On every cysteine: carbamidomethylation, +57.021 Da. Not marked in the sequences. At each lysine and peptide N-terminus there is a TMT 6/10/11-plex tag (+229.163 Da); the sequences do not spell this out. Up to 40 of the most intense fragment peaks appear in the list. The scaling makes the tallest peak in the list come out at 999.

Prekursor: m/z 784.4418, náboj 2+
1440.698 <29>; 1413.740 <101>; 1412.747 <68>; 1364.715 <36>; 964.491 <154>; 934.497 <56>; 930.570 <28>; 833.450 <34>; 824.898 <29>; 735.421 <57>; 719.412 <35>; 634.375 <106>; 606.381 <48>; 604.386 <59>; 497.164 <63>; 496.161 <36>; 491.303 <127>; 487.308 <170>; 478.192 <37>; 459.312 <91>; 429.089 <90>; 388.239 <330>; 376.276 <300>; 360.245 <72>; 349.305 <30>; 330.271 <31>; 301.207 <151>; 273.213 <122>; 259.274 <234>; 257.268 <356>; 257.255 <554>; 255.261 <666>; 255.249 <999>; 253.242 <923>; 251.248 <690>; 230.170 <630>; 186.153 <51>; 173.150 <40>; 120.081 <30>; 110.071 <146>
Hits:
- ASVFTNDIDK | 99%
Elemental formula: C64[13C]8H116N14[15N]2O22
Monoisotopic mass: 1566.8659 Da
Precursor mass error: +2.0 ppm
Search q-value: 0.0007
Source protein: aldehyde dehydrogenase (NAD(+)) (A0A3Q2D3U8)
Residues: 446-455
Peak annotations:
376.28	y1
491.30	y2
604.39	y3
719.41	y4
833.45	y5
934.50	y6
301.21	b1
388.24	b2
487.31	b3
634.38	b4
735.42	b5
964.49	b7
273.21	a1
360.25	a2
459.31	a3
606.38	a4
478.19	int(FTND)
120.08	immonium F
230.17	whole tag

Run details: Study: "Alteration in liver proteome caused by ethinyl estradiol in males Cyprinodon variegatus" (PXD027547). Origin (species): Cyprinodon variegatus. Recorded for this sample: run type: fraction series; material: liver; sex: male; TMT mix: 5 ethinyl estradiol 100 ng/L pools and 5 solvent control (DMSO) pools; time: 7 days exposure. For digestion, trypsin was used. Measurements were performed with LTQ Orbitrap Elite as the instrument.